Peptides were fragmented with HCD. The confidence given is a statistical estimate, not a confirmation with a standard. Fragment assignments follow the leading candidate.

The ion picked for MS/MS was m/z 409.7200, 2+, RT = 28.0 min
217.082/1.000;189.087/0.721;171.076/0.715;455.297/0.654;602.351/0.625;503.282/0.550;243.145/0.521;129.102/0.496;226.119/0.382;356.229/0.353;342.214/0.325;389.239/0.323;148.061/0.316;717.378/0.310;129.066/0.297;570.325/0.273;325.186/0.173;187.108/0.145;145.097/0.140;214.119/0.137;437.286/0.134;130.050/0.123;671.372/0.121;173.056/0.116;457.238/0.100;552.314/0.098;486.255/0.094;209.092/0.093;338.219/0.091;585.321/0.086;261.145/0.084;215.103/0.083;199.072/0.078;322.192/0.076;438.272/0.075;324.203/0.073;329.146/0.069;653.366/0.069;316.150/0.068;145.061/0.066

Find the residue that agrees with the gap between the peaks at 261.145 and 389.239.
Observed 128.094, residue mass 128.095, matched to lysine (K).

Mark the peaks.
148.061,y1
261.145,y2
389.239,y3
503.282,y4
602.351,y5
717.378,y6
217.082,b2
316.150,b3
671.372,b6
130.050,y1-H2O
486.255,y4-NH3
585.321,y5-NH3
199.072,b2-H2O
653.366,b6-H2O
189.087,a2
187.108,internal-DV-CO
214.119,internal-VN
215.103,internal-DV
243.145,internal-NK
329.146,internal-DVN
342.214,internal-VNK
356.229,internal-NKI
455.297,internal-VNKI
457.238,internal-DVNK

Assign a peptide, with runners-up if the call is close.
{"TDVNKIE": 0.90}

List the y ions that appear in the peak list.
y1, y2, y3, y4, y5 and y6.

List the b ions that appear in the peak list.
b2, b3 and b6.

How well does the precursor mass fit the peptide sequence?
Calculated m/z: 409.7164; error: +8.9 ppm.